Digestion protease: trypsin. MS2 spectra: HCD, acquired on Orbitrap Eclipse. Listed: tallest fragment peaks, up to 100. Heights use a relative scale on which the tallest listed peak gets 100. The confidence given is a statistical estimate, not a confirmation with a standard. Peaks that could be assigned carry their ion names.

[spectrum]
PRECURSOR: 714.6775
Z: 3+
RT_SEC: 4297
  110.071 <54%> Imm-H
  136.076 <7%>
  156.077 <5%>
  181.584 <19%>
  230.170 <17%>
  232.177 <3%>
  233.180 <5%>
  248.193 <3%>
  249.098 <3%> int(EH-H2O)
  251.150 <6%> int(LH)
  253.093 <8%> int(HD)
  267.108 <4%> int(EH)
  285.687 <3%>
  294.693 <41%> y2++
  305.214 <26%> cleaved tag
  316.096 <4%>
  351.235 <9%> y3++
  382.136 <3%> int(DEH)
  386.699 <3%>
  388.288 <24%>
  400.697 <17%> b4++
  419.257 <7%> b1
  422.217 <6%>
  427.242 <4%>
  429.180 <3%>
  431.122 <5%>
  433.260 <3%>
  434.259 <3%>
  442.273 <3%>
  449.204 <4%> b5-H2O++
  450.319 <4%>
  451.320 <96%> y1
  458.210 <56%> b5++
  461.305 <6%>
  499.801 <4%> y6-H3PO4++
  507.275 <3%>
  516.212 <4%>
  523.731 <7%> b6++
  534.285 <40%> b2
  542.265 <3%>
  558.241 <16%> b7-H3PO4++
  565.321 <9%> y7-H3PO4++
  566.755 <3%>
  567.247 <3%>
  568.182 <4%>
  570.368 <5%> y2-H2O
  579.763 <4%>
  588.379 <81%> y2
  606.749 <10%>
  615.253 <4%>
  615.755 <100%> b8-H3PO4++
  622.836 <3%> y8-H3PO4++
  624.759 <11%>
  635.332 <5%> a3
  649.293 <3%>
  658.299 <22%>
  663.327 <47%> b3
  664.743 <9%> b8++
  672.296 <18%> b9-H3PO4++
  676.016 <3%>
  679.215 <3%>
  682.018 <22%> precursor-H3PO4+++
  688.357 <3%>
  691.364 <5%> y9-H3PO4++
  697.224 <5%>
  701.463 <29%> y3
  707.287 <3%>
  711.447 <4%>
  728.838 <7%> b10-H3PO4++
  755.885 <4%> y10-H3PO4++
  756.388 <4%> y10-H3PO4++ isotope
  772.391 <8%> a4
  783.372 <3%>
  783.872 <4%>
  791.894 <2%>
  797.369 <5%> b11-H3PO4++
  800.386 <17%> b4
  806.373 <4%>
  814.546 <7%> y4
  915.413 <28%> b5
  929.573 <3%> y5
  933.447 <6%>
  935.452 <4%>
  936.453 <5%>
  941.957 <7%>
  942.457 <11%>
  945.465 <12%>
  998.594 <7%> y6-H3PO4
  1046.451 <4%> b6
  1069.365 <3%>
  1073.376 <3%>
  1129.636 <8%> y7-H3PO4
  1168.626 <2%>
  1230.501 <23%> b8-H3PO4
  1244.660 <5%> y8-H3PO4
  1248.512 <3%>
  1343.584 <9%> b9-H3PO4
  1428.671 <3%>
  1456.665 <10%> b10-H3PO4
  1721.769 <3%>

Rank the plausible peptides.
[TMTpro]-NDEHDMS[Phospho]DILHK[TMTpro] (99%)

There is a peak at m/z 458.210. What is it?
The ion observed at m/z 458.210 is b5++. It represents the first 5 residues (NDEHD), charge 2+.

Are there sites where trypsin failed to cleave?
No site was missed.